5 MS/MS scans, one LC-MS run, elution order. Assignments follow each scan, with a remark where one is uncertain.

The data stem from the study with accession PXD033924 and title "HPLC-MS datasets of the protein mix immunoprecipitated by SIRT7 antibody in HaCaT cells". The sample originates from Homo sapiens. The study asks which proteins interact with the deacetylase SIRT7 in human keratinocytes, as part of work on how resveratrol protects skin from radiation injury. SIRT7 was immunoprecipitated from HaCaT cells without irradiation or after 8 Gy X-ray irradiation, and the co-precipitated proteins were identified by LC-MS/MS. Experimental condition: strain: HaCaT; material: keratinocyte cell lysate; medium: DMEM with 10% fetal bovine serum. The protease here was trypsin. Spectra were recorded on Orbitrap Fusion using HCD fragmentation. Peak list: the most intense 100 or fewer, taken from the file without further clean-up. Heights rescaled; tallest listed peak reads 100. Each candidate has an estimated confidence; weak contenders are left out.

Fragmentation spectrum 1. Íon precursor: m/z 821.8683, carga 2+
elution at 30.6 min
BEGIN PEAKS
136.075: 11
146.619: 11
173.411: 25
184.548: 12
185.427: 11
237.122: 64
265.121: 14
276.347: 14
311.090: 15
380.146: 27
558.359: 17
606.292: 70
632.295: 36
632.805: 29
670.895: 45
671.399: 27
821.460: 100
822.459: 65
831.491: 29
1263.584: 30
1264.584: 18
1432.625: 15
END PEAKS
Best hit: TYDPSGDSTLPTC[+71.0371]SK, 60%
Fragment annotation: 136.075 -> Imm-Y, 237.122 -> a2, 265.121 -> b2, 380.146 -> b3, 606.292 -> y5, 632.295 -> y12^2, 1263.584 -> y12, 1264.584 -> y12 13C

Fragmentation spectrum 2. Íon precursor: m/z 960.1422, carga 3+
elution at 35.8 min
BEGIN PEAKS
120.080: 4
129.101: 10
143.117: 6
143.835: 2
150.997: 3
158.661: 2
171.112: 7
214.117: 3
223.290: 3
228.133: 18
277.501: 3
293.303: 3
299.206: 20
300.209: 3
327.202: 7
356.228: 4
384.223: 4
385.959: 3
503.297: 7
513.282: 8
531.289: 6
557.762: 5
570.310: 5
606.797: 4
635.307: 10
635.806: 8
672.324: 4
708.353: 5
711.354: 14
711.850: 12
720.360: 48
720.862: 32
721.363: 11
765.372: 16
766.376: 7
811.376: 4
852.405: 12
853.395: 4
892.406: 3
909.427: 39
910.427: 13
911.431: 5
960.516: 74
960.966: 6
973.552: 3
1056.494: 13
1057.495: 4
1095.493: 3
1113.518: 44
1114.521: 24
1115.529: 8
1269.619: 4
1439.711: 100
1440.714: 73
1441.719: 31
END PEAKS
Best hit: MSGTSKESLGHGGLPGLGKTC[+71.0371]LTTMDTK, 60%
Fragment annotation: 129.101 -> y1-18, 228.133 -> int. GGL, 299.206 -> int. LGK, 300.209 -> int. LGK 13C, 356.228 -> int. GLGK, 606.797 -> y10^2, 635.307 -> y11^2, 635.806 -> y11^2 13C, 711.354 -> b15-18^2, 711.850 -> b15-18^2 13C, 720.360 -> b15^2, 720.862 -> b15^2 13C, 721.363 -> b15^2 13C2, 1269.619 -> y11, 1439.711 -> b15, 1440.714 -> b15 13C, 1441.719 -> b15 13C2

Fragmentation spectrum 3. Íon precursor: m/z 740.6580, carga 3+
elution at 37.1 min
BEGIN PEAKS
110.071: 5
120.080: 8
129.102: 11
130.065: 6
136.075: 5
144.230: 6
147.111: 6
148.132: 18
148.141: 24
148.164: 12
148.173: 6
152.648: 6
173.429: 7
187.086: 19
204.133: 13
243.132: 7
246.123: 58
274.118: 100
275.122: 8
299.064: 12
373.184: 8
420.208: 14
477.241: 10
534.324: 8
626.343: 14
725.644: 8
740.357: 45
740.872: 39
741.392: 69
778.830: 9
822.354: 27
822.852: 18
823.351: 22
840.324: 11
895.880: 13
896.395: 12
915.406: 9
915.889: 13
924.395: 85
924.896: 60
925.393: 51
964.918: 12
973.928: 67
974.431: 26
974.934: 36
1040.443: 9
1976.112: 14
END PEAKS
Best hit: SWVGFSGGQHHTVC[+71.0371]MDSEGK, 90%
Protein match: Regulator of chromosome condensation (RCC1, P18754)
Fragment annotation: 110.071 -> Imm-H, 120.080 -> Imm-F, 129.102 -> y1-18, 147.111 -> y1, 204.133 -> y2, 246.123 -> a2, 274.118 -> b2, 275.122 -> int. HH, 373.184 -> b3, 420.208 -> y4, 778.830 -> y14^2, 822.354 -> y15^2, 822.852 -> y15^2 13C, 823.351 -> y15^2 13C2, 840.324 -> y7, 895.880 -> y16^2, 915.889 -> y17-17^2, 924.395 -> y17^2, 924.896 -> y17^2 13C, 925.393 -> y17^2 13C2, 964.918 -> y18-18^2, 973.928 -> y18^2, 974.431 -> y18^2 13C, 974.934 -> y18^2 13C2, 1040.443 -> y9

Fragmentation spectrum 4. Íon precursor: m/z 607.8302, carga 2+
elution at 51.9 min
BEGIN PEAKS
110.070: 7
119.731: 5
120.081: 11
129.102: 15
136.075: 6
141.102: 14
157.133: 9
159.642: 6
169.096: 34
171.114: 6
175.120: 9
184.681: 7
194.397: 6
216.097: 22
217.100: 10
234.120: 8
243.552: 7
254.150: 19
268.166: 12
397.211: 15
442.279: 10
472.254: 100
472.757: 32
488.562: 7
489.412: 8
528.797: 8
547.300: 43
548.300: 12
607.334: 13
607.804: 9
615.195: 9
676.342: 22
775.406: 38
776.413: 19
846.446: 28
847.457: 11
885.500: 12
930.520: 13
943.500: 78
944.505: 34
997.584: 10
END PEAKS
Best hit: GTLPAVEPFQR, 99%
Protein match: DNA-directed RNA polymerases I and III subunit RPAC2 (POLR1D, P0DPB6)
Fragment annotation: 120.081 -> Imm-F, 141.102 -> int. PA-28, 169.096 -> int. PA, 171.114 -> int. AV, 175.120 -> y1, 254.150 -> b3-18, 268.166 -> int. PAV, 397.211 -> int. PAVE, 472.254 -> y8^2, 472.757 -> y8^2 13C, 528.797 -> y9^2, 547.300 -> y4, 548.300 -> y4 13C, 676.342 -> y5, 775.406 -> y6, 776.413 -> y6 13C, 846.446 -> y7, 847.457 -> y7 13C, 943.500 -> y8, 944.505 -> y8 13C

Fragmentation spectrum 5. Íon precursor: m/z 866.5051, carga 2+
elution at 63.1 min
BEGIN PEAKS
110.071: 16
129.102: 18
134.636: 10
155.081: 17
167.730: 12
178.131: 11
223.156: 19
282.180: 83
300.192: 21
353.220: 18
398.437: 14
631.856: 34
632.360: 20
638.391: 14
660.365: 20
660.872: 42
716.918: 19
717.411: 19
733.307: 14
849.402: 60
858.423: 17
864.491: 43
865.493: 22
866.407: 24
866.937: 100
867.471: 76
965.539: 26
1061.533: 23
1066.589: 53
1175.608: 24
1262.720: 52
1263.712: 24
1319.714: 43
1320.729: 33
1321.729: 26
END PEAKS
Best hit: VSLLGPVTTPEHQLLK, 90%
Protein match: Rac GTPase-activating protein 1 (RACGAP1, Q9H0H5)
Fragment annotation: 110.071 -> Imm-H, 129.102 -> y1-18, 155.081 -> int. GP, 282.180 -> b3-18, 300.192 -> b3, 631.856 -> y11^2, 632.360 -> y11^2 13C, 638.391 -> y5, 660.365 -> y12^2, 716.918 -> y13^2, 864.491 -> y7, 865.493 -> y7 13C, 965.539 -> y8, 1066.589 -> y9, 1262.720 -> y11, 1319.714 -> y12